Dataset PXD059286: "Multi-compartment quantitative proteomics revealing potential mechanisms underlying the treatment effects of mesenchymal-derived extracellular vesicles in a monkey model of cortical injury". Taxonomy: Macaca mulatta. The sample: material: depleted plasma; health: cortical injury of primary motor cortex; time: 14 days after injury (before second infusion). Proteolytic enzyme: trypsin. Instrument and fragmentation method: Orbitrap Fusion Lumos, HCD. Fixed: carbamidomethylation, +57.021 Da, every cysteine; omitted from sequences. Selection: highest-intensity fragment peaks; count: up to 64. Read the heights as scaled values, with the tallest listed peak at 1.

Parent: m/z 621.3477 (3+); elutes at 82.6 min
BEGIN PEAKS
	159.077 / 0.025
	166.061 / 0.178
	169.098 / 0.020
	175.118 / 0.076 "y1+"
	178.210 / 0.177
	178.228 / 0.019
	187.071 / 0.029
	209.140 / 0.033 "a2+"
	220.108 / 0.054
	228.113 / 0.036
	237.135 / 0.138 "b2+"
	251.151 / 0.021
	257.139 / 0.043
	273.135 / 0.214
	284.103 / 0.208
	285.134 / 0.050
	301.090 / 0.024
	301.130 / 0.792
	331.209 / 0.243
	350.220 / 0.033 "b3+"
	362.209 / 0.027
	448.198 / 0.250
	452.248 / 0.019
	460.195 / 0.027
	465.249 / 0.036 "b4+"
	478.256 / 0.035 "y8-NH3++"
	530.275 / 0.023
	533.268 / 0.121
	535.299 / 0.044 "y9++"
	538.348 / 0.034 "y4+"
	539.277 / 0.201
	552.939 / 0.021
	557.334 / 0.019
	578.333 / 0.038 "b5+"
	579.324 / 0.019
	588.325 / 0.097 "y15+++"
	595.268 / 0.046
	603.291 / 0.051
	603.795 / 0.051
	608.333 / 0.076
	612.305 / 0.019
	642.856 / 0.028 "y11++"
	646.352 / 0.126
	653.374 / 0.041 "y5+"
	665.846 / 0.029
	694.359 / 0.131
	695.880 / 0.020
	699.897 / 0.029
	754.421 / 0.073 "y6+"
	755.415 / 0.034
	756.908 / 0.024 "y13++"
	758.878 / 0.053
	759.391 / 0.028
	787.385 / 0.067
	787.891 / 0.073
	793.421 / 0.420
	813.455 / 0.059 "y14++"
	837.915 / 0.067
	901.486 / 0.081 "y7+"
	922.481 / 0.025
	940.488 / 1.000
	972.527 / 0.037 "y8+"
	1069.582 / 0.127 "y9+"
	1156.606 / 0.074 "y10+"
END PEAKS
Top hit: VHLDIKSPAFTDLHLR (confidence 99%)
Mods: none
Elemental formula: C85H136N24O23
Monoisotopic mass: 1861.0210 Da
Explained intensity: 18%
Cleavages seen: 13 of 15
Precursor neutral mass: 1861.021 Da